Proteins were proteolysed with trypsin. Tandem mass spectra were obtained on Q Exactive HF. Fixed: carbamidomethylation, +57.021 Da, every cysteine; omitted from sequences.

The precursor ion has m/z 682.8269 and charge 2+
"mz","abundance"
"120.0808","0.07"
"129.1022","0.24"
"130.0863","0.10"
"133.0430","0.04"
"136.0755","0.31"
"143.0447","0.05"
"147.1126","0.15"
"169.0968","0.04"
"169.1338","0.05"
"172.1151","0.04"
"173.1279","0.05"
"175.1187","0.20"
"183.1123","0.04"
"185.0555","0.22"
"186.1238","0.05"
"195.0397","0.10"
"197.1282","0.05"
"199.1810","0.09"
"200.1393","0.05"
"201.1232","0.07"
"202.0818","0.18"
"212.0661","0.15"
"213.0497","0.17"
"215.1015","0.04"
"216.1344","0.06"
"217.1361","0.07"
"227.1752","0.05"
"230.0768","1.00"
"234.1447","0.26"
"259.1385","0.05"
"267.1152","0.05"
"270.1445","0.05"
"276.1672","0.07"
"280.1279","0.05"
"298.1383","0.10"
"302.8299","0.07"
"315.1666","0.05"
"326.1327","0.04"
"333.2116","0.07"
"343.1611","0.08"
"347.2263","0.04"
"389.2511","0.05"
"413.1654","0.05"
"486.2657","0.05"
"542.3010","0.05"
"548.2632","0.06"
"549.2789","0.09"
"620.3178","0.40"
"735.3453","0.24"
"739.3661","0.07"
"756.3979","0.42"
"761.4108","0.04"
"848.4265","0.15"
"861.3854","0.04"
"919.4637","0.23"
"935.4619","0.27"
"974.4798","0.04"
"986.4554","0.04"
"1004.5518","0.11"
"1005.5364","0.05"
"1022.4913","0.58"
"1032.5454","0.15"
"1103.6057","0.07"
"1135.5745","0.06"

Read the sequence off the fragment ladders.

Precursor: m/z 682.8269; charge: 2+; neutral mass: 1363.639 Da.

For the y series, read from the C-terminus and start from water plus a proton (19.018):
y1 175.1187: +156.1009 = R
y2 276.1672: +101.0485 = T
y3 389.2511: +113.0839 = L/I
y4 549.2789: +160.0278 = C(+57.02)
y5 620.3178: +71.0389 = A
y6 735.3453: +115.0275 = D
y7 848.4265: +113.0812 = L/I
y8 935.4619: +87.0354 = S
y9 1022.4913: +87.0294 = S
y10 1135.5745: +113.0832 = L/I
Beyond the last y ion, up to the whole peptide (MH+): 229.07 = possibly D + N (order not shown)

Starting from a proton (1.007), the b series reads from the N-terminus:
b2 230.0768: +229.0695 = possibly D + N (order not shown)
b3 343.1611: +113.0843 = L/I

That gives [229.0695]LSSLDACLTR; these steps do not settle the rest. Any L could be I.

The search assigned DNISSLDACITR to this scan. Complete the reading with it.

Gap 229.0695 -> DN (229.070)
Total: 1363.640 Da calculated, 1363.639 Da from the precursor.

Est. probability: 99%
Peaks accounted for: immonium C(cam) at 133.04, int. IS-CO at 173.13, y1 at 175.12, int. IS-H2O at 183.11, int. IS at 201.12, a2 at 202.08, b2-H2O at 212.07, b2-NH3 at 213.05, b2 at 230.08, y2-NH3 at 259.14, y2 at 276.17, a3 at 315.17, b3-NH3 at 326.13, b3 at 343.16, y3 at 389.25, b4-NH3 at 413.17, y4 at 549.28, y5 at 620.32, y6 at 735.35, y7 at 848.43, y8 at 935.46, y9 at 1022.49, y10 at 1135.57
Apparently also in the isolation window: RAQSVVDYLVSK (2+), giving y1 at 147.11, y2 at 234.14, y3 at 333.21, b5 at 542.30, b7 at 756.40, b8 at 919.46, b9 at 1032.55